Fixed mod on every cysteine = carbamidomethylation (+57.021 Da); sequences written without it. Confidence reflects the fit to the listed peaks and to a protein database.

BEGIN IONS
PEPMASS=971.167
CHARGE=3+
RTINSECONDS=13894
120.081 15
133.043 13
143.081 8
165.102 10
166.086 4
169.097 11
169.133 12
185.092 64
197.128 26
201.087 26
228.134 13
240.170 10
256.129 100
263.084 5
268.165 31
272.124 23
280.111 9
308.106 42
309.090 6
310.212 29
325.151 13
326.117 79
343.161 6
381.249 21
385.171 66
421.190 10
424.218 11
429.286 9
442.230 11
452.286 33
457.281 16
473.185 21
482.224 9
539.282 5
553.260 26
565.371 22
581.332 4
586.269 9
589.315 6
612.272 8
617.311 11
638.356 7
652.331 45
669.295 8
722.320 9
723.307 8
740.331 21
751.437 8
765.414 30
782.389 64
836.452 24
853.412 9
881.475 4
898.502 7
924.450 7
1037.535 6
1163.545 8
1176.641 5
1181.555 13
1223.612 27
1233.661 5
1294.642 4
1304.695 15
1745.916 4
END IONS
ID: [Acetyl]-AAAEPAVLALPNSGAGGAGAPSGTVPVLFCF [0.99]
Matched intensity: 82%
Source protein: Isochorismatase domain-containing protein 1 (ISOC1, Q96CN7)
Position in protein: 2-32
Species: Homo sapiens
Measured neutral mass: 2910.479 Da
Interpreted peaks: F immonium at 120.081 | C(cam) immonium at 133.043 | int AA at 143.081 | y_1 at 166.086 | int PA at 169.097 | int VP-CO at 169.133 | b_2 at 185.092 | int VP at 197.128 | int AE at 201.087 | a_3 at 228.134 | b_3 at 256.129 | int PAV at 268.165 | int AAE at 272.124 | y_2-H2O at 308.106 | int PVL at 310.212 | y_2 at 326.117 | int PSGT at 343.161 | int PAVL at 381.249 | b_4 at 385.171 | int LFC at 421.190 | int PSGTV at 442.230 | int PAVLA at 452.286 | int PVLF at 457.281 | y_3 at 473.185 | b_5 at 482.224 | int PSGTVP at 539.282 | b_6 at 553.260 | int PAVLAL at 565.371 | y_4 at 586.269 | int PVLFC at 617.311 | b_7 at 652.331 | b_8 at 765.414 | y_6 at 782.389 | b_9 at 836.452 | y_11 at 1223.612 | y_12 at 1294.642 | b_14 at 1304.695

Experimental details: Sample species: Homo sapiens. Conditions of this sample: material: formalin-fixed paraffin-embedded tumor tissue; clinical group: diffuse large B-cell lymphoma; mixed: patient tumor and super-SILAC cell line standard; extract: tryptic peptides, strong anion exchange fractionation. Fragmentation | HCD.